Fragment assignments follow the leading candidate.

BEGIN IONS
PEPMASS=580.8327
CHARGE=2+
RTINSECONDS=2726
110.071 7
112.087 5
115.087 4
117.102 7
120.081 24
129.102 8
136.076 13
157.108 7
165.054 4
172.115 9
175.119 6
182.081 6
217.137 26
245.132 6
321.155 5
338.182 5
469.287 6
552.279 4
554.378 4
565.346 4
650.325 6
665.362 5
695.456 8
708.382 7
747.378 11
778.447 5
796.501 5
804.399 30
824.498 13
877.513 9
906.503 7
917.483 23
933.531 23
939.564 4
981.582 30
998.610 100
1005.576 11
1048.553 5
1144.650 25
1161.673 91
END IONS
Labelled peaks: 182.08 (y1+), 338.18 (y2+), 708.38 (y5+), 933.53 (y7+), 321.16 (y2-NH3+), 112.09 (immonium R-NH3), 136.08 (immonium Y)
Match: VQPKLWARY
Conf.: very likely, 90%
Mods: none
Precursor error: +0.5 ppm
Explained intensity: 11%
From protein: NADH dehydrogenase [ubiquinone] 1 alpha subcomplex subunit 2 (NDUFA2, O43678)
Residues: 61-69
Species: Homo sapiens
Measured neutral mass: 1159.651 Da
Residues whose order the peaks leave open: V1-Q2, P3-K4, L5-A7
Likely also present: RQALLIERY [z=2] - 469.29 (b4+), 695.46 (b6+), 824.50 (b7+), 877.51 (y7+), 1005.58 (y8+)

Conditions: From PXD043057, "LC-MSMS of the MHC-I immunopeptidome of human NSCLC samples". Sample: Homo sapiens. The sample: material: lung tumor tissue; clinical group: non-small cell lung carcinoma; extract: MHC class I immunoprecipitation (W6/32), eluted peptides. These peptides were analyzed without prior protease digestion. The experiment used orbitrap as its mass spectrometer.